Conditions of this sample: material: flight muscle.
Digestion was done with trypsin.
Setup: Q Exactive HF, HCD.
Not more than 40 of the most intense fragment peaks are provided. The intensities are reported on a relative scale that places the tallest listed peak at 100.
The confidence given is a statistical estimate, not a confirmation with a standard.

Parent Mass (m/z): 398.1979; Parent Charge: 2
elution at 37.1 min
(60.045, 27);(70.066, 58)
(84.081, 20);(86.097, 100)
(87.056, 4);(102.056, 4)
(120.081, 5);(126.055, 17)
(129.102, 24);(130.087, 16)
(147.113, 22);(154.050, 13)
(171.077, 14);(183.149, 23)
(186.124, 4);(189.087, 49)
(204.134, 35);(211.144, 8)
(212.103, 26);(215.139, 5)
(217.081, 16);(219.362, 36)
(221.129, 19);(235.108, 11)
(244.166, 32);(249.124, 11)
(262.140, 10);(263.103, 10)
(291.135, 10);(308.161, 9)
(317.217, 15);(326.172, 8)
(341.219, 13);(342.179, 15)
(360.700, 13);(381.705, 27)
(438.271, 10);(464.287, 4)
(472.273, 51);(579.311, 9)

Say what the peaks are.
147.113 (y1), 204.134 (y2), 317.217 (y3), 464.287 (y4), 579.311 (y5), 217.081 (b2), 129.102 (y1-H2O), 130.087 (y1-NH3), 186.124 (y2-H2O), 60.045 (a1), 189.087 (a2), 84.081 (K-NH3 immonium), 86.097 (L/I immonium), 102.056 (E immonium), 120.081 (F immonium)

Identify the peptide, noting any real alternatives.
SEDFLGK
Match confidence: 0.99